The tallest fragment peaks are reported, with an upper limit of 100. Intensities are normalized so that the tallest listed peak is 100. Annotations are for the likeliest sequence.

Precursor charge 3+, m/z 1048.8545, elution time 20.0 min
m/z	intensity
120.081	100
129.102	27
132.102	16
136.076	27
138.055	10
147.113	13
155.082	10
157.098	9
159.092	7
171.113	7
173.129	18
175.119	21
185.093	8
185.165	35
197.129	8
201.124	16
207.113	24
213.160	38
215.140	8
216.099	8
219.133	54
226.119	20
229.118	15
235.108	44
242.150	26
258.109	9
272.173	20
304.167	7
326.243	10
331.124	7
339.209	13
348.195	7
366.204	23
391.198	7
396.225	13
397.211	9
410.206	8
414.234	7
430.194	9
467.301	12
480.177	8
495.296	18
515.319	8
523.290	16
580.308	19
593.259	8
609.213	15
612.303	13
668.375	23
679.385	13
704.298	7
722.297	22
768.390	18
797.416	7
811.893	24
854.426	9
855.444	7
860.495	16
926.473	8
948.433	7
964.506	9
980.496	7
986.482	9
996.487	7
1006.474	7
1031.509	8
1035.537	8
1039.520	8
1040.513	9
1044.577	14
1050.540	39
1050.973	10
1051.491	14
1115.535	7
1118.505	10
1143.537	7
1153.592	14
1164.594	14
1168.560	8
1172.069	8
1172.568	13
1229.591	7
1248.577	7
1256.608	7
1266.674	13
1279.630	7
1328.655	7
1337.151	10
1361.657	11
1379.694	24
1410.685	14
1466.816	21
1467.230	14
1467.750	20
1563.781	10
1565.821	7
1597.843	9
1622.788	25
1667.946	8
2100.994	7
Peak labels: 175.119 = y1, 272.173 = y2, 668.375 = y6, 797.416 = y7, 926.473 = y8, 1168.560 = y10, 1622.788 = y14, 811.893 = y14^2, 986.482 = y17^2, 2100.994 = y18, 1115.535 = y19^2, 1172.069 = y20^2, 213.160 = b2, 326.243 = b3, 980.496 = b17-NH3^2, 185.165 = a2, 397.211 = int(EPGL), 120.081 = F immonium, 136.076 = Y immonium, 1172.568 = y20^2 isotope
Candidate: IVLFDTLLEEYSVPNKDNQEEPGLEPR
P(correct): 90%
Modified residues: none
Mass error: -7.8 ppm
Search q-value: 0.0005
Neutral mass: 3143.542 Da

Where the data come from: Sample details: strain: H9c2. Digestion protease: trypsin. For these spectra the fragmentation method was HCD.